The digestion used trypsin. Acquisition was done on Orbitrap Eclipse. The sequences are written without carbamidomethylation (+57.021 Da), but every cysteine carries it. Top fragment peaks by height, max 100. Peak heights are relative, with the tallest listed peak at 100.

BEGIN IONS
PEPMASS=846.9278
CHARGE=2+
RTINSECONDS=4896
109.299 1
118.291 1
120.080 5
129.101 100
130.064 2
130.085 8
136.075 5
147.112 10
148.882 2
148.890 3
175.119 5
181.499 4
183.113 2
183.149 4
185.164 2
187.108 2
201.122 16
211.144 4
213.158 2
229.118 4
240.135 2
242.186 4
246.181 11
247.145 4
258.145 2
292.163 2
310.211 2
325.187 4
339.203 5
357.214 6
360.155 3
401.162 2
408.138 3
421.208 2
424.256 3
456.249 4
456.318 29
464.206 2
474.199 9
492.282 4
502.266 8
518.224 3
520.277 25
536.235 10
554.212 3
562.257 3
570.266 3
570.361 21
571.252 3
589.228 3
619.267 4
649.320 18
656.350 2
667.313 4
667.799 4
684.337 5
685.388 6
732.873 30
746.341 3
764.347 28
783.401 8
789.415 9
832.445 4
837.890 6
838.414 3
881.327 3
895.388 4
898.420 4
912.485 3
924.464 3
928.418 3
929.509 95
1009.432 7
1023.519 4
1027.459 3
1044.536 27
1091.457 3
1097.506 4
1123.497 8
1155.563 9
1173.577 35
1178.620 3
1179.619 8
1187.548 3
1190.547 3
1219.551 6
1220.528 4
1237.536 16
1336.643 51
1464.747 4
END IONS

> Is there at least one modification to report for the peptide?
Modifications to report: none.

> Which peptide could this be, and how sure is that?
DLKYEDPFDNPLVK
Reliability: 99%

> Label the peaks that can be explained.
129.101: y(1)-H2O
929.509: y(8)
1336.643: y(11)
1173.577: y(10)
732.873: y(12)^2+
456.318: y(4)
764.347: b(6)
1044.536: y(9)
520.277: b(4)
570.361: y(5)
649.320: b(5)
201.122: a(2)
1237.536: b(10)
246.181: y(2)
536.235: int(KYED)
147.112: y(1)
474.199: int(PFDN)
789.415: y(13)^2+
1155.563: y(10)-H2O
130.085: y(1)-NH3
502.266: b(4)-H2O
1123.497: b(9)
685.388: y(6)
357.214: b(3)
120.080: immonium F
136.075: immonium Y
339.203: b(3)-H2O
684.337: int(PFDNPL)
211.144: int(PL)
325.187: int(NPL)
242.186: int(LK)
183.149: int(PL-CO)
1464.747: y(12)
619.267: b(10)^2+
229.118: b(2)
492.282: a(4)
667.799: b(11)^2+
456.249: y(8)-H2O^2+
912.485: y(8)-NH3
838.414: p-NH3^2+
424.256: int(NPLV)
571.252: int(PFDNP)
408.138: int(YED)
746.341: b(6)-H2O
360.155: int(DPF)
562.257: b(9)^2+
421.208: int(KYE)
213.158: int(LV)
185.164: int(LV-CO)
310.211: int(PLV)

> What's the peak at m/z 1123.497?
m/z 1123.497 is b(9): the first 9 residues (DLKYEDPFD), charge 1+.